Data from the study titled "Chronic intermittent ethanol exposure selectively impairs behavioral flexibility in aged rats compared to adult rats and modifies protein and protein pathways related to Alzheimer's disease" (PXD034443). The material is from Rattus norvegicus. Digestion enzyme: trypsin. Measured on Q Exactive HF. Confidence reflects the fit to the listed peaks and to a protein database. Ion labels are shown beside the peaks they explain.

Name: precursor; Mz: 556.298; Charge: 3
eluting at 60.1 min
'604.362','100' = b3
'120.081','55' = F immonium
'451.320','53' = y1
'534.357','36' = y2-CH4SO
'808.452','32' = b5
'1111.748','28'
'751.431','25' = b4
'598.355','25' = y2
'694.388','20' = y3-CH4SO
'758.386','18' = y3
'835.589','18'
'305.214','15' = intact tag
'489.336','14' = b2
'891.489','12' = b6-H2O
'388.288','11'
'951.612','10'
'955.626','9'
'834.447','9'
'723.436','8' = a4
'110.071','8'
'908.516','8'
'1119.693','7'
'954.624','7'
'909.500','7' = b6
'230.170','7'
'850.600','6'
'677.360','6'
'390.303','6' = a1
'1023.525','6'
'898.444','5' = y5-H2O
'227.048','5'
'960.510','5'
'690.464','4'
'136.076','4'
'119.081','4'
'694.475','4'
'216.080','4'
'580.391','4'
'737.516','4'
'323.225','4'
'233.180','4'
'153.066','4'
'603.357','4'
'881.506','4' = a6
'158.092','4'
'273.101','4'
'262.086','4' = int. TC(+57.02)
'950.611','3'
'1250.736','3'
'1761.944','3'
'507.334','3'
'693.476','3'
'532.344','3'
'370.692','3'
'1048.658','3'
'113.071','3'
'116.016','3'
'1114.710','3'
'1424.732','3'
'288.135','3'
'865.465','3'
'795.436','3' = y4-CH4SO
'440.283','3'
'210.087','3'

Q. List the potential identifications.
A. (+304.21)-LADFGTC(+57.02)M(+15.99)K(+304.21)
Match probability: 99%

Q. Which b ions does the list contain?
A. b2, b3, b4, b5 and b6.

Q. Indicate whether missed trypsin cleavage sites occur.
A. Zero missed sites.

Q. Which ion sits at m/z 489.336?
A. Ion b2 is the peak at m/z 489.336: the first 2 residues (LA), charge 1+.